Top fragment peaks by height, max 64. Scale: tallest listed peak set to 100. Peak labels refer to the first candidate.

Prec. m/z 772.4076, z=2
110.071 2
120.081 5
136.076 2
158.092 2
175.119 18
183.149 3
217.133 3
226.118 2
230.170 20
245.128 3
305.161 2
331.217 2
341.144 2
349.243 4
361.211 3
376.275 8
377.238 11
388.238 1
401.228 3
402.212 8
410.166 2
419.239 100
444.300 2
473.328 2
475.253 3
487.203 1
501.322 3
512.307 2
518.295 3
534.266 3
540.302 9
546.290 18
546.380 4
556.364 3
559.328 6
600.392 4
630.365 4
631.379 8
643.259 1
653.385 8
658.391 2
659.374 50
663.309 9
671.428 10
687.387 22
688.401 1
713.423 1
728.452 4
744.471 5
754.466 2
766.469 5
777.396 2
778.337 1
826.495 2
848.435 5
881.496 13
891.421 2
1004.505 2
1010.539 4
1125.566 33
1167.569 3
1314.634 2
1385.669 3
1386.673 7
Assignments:
ion	m/z
y3	419.239
b7	1125.566
cleaved tag	230.170
y1	175.119
b5	881.496
b1	377.238
y5	663.309
b2	540.302
b3	653.385
y3-NH3	402.212
b4	766.469
Imm-F	120.081
a1	349.243
b6	1010.539
y4	534.266
y9	1167.569
int PF	245.128
int PF-CO	217.133
y3-H2O	401.228
y7	891.421
Imm-Y	136.076
y1-NH3	158.092
a2	512.307
y2-NH3	305.161
y8	1004.505
y6	778.337
Best hit: (tmt)-FYLLN(deam)EDPFR - firm
Chemical formula: C71[13C]4H107N14[15N]O20; Error: +5.5 ppm; Bond coverage: 8 of 9; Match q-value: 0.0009; Protein: Porin family protein (DQK91_12955, A0A6P1ZGC4); Measured neutral mass: 1542.801 Da; Order taken from the database: P8-F9

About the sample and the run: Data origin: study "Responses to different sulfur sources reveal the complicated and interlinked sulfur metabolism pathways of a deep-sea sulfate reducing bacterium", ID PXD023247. Species sampled: Oceanidesulfovibrio marinus. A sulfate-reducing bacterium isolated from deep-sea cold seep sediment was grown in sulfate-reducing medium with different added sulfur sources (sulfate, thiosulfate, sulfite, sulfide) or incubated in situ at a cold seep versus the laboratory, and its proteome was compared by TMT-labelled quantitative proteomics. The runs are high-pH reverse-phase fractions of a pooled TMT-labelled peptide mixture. Proteins were proteolysed with trypsin. The fragmentation method was HCD, and the measurements were made on Q Exactive Plus.